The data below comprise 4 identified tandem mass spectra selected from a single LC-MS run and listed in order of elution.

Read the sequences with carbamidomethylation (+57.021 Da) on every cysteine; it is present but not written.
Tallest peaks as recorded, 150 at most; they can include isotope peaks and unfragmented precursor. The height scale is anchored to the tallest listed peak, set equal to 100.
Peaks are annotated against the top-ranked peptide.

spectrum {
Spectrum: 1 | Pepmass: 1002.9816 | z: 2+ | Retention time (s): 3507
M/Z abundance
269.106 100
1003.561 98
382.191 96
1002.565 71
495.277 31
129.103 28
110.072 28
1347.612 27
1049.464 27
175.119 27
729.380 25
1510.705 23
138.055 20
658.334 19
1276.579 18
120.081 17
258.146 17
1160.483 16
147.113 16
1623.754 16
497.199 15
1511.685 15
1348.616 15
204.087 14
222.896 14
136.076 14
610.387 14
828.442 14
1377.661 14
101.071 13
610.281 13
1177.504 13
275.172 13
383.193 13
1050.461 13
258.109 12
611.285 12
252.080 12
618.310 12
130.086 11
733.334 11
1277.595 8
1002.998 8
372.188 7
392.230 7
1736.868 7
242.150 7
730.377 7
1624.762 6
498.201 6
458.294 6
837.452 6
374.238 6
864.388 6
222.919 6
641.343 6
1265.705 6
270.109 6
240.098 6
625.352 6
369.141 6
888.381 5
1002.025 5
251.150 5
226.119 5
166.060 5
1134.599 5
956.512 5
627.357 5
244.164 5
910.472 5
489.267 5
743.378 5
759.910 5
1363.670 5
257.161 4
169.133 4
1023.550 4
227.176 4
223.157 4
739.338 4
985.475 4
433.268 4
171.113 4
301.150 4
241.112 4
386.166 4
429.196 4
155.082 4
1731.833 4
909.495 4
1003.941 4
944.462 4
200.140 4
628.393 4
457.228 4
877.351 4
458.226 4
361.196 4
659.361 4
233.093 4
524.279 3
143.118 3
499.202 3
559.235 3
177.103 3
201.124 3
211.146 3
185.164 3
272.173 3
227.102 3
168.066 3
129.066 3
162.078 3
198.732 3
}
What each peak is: b(2)+ at 269.106 | b(3)+ at 382.191 | b(4)+ at 495.277 | y(1)-H2O+ at 129.103 | immonium H at 110.072 | y(12)+ at 1347.612 | y(9)+ at 1049.464 | b(6)+ at 729.380 | y(13)+ at 1510.705 | b(5)+ at 658.334 | y(11)+ at 1276.579 | y(2)-NH3+ at 258.146 | y(10)-NH3+ at 1160.483 | y(1)+ at 147.113 | y(14)+ at 1623.754 | y(12)+ M+1 at 1348.616 | immonium Y at 136.076 | b(7)+ at 828.442 | immonium Q at 101.071 | y(10)+ at 1177.504 | y(2)+ at 275.172 | b(3)+ M+1 at 383.193 | y(9)+ M+1 at 1050.461 | y(5)+ at 618.310 | y(1)-NH3+ at 130.086 | y(6)+ at 733.334 | y(15)+ at 1736.868 | y(14)+ M+1 at 1624.762 | y(3)+ at 374.238 | y(7)+ at 864.388 | b(2)+ M+1 at 270.109 | int(HL) at 251.150 | b(8)+ at 956.512 | y(4)+ at 489.267 | y(2)-H2O+ at 257.161 | int(LL) at 227.176 | int(HL-CO) at 223.157 | int(AV) at 171.113 | a(2)+ at 241.112 | int(AV-CO) at 143.118
ID: MHLLYAVQGQMDEDVQK
Estimated confidence: very strong, 99%
Precursor mass error: +2.1 ppm | Matched intensity: 52% | Backbone bonds with an ion: 14 of 16 | Precursor neutral mass: 2003.949 Da

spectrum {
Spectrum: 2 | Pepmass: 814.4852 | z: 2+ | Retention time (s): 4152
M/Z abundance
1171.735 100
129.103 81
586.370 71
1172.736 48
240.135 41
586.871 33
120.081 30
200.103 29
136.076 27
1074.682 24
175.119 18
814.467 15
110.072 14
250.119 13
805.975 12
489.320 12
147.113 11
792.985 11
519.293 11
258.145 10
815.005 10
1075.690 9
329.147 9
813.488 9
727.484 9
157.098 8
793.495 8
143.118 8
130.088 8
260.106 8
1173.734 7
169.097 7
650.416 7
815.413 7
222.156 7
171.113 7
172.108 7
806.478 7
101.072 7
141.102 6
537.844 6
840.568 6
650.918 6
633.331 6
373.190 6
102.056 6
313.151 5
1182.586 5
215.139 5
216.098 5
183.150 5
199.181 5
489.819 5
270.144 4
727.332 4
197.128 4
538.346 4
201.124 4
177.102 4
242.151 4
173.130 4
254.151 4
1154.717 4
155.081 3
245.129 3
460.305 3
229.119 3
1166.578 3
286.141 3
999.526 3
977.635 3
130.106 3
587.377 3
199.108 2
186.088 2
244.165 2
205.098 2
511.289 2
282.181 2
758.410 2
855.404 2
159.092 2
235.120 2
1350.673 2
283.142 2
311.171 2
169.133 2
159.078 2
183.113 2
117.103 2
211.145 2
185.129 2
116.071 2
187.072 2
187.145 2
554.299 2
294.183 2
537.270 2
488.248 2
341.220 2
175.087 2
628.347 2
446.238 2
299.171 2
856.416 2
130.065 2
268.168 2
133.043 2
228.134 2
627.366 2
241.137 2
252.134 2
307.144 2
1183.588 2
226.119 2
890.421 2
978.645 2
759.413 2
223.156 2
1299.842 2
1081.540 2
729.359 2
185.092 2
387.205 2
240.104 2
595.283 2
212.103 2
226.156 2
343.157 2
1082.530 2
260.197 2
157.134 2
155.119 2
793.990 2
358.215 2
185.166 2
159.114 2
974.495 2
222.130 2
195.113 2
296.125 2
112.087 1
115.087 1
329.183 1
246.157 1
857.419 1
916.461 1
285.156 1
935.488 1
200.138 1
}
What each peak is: y(11)+ at 1171.735 | y(11)++ at 586.370 | y(11)+ M+1 at 1172.736 | int(EK-H2O) at 240.135 | y(11)++ M+1 at 586.871 | b(2)+ at 200.103 | y(10)+ at 1074.682 | y(1)+ at 175.119 | immonium H at 110.072 | precursor-NH3++ at 805.975 | y(9)++ at 489.320 | int(EK) at 258.145 | y(10)+ M+1 at 1075.690 | b(3)+ at 329.147 | y(7)+ at 727.484 | y(11)+ M+2 at 1173.734 | y(12)++ at 650.416 | a(2)+ at 172.108 | precursor-NH3++ M+1 at 806.478 | y(10)++ at 537.844 | y(8)+ at 840.568 | y(12)++ M+1 at 650.918 | b(6)-H2O+ at 633.331 | immonium E at 102.056 | y(9)++ M+1 at 489.819 | y(10)++ M+1 at 538.346 | int(VE-CO) at 201.124 | y(11)-NH3+ at 1154.717 | int(VE) at 229.119 | y(9)+ at 977.635 | y(11)++ M+2 at 587.377 | int(PH) at 235.120 | int(LA) at 185.129 | b(5)+ at 554.299 | b(5)-NH3+ at 537.270 | int(EK-H2O) M+1 at 241.137 | y(9)+ M+1 at 978.645 | int(KP) at 226.156 | int(LA-CO) at 157.134 | int(PP) at 195.113 | immonium R-NH3 at 112.087 | y(2)+ at 246.157
ID: (carb)-GVEKPPHLAALILAR
Estimated confidence: very strong, 99%
Precursor mass error: -0.7 ppm | Matched intensity: 52% | Backbone bonds with an ion: 9 of 14 | Precursor neutral mass: 1626.956 Da

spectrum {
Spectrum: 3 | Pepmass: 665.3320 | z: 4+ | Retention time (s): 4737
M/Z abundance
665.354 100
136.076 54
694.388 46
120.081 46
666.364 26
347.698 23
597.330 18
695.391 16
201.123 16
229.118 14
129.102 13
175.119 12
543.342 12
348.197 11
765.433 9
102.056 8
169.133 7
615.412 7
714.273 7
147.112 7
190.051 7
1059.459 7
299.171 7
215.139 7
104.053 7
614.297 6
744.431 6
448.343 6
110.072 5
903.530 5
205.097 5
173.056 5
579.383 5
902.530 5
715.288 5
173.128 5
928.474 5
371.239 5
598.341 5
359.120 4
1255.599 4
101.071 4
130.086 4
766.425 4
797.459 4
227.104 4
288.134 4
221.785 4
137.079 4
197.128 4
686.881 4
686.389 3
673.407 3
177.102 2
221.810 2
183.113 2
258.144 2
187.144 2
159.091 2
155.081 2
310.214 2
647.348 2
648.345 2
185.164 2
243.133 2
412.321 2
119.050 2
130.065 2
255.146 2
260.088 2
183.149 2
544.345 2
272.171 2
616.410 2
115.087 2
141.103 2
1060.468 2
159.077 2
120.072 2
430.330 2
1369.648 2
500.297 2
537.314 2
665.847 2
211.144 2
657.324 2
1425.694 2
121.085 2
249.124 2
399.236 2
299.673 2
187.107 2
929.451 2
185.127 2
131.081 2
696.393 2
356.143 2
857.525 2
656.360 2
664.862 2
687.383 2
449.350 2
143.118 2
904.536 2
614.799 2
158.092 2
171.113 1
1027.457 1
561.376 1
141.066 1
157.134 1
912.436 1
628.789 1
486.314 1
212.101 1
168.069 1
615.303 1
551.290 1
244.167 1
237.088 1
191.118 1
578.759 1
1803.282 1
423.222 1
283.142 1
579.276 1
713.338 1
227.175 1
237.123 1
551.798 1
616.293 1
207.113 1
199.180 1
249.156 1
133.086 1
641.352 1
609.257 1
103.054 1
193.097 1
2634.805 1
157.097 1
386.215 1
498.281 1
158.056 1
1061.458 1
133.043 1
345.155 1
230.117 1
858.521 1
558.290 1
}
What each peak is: immonium Y at 136.076 | y(6)+ at 694.388 | immonium F at 120.081 | y(6)++ at 347.698 | y(5)+ at 597.330 | y(6)+ M+1 at 695.391 | a(2)+ at 201.123 | b(2)+ at 229.118 | y(1)+ at 175.119 | y(6)++ M+1 at 348.197 | y(7)+ at 765.433 | immonium E at 102.056 | int(PV-CO) at 169.133 | b(9)+ at 1059.459 | y(5)++ at 299.171 | int(EL-CO) at 215.139 | immonium M at 104.053 | immonium H at 110.072 | int(GF) at 205.097 | int(DG) at 173.056 | y(8)+ at 928.474 | y(3)+ at 371.239 | b(11)+ at 1255.599 | int(PE) at 227.104 | immonium Y M+1 at 137.079 | int(PV) at 197.128 | int(GF-CO) at 177.102 | int(PVL) at 310.214 | int(EL) at 243.133 | y(2)-NH3+ at 255.146 | y(2)+ at 272.171 | b(9)+ M+1 at 1060.468 | int(GT) at 159.077 | b(13)+ at 1425.694 | immonium F M+1 at 121.085 | y(5)++ M+1 at 299.673 | int(GT-CO) at 131.081 | y(6)+ M+2 at 696.393 | int(LG-CO) at 143.118 | y(1)-NH3+ at 158.092 | int(LG) at 171.113 | int(GT-H2O) at 141.066 | b(8)+ at 912.436 | b(10)++ at 578.759 | int(PPEV) at 423.222 | b(13)++ at 713.338
ID: VELNDGHFM(ox)PVLGFGTYAPPEVPR
Estimated confidence: very strong, 99%
Precursor mass error: +1.5 ppm | Matched intensity: 50% | Backbone bonds with an ion: 13 of 23 | Precursor neutral mass: 2657.299 Da

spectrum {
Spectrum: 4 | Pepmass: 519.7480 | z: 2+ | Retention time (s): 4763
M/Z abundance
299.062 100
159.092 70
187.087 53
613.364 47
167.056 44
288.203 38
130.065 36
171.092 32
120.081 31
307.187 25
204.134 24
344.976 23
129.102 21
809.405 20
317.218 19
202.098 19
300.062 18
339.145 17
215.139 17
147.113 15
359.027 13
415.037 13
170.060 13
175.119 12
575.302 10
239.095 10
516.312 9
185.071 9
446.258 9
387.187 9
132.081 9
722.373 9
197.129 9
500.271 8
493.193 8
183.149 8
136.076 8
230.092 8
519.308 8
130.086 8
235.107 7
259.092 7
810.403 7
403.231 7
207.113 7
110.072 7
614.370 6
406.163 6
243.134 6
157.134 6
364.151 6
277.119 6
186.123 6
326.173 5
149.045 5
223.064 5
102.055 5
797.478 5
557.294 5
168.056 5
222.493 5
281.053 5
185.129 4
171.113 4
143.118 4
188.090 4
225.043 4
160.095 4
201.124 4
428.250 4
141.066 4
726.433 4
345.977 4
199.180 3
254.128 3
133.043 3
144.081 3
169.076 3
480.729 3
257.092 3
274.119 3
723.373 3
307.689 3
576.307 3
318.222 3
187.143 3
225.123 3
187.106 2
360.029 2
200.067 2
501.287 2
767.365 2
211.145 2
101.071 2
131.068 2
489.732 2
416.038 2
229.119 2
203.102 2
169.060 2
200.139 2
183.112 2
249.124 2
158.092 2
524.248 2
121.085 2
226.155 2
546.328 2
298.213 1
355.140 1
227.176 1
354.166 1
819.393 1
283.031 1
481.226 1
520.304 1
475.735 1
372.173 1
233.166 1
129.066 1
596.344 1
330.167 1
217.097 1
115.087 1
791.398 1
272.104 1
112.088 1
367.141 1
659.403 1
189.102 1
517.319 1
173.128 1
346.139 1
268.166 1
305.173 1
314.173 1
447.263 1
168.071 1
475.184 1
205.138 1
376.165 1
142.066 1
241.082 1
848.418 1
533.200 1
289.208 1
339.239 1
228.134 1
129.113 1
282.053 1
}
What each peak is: immonium W at 159.092 | immonium F at 120.081 | y(2)+ at 204.134 | y(1)-H2O+ at 129.102 | y(7)+ at 809.405 | y(3)+ at 317.218 | a(1)+ at 202.098 | y(1)+ at 147.113 | y(5)+ at 575.302 | y(4)+ at 446.258 | y(6)+ at 722.373 | int(SFEE) at 493.193 | b(1)+ at 230.092 | y(1)-NH3+ at 130.086 | y(7)+ M+1 at 810.403 | int(FEE) at 406.163 | int(SFE) at 364.151 | y(2)-H2O+ at 186.123 | immonium E at 102.055 | y(5)-H2O+ at 557.294 | immonium W M+1 at 160.095 | y(4)-H2O+ at 428.250 | y(6)+ M+1 at 723.373 | y(5)+ M+1 at 576.307 | y(3)+ M+1 at 318.222 | y(2)-NH3+ at 187.106 | a(1)+ M+1 at 203.102 | immonium F M+1 at 121.085 | int(EEL-H2O) at 354.166 | int(EEL) at 372.173 | y(7)-H2O+ at 791.398 | int(SFE-H2O) at 346.139 | y(4)+ M+1 at 447.263 | y(2)+ M+1 at 205.138
ID: (carb)-WSFEELGK
Estimated confidence: very strong, 99%
Precursor mass error: -0.3 ppm | Matched intensity: 29% | Backbone bonds with an ion: 7 of 7 | Precursor neutral mass: 1037.481 Da

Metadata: The sample analysed here came from Homo sapiens. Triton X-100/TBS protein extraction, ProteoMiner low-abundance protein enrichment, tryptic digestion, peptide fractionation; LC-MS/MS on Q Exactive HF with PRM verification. Recorded for this sample: material: liver tissue; method: LC-MS/MS, Q Exactive HF. Proteins were cut into peptides with trypsin. For these spectra the fragmentation method was HCD.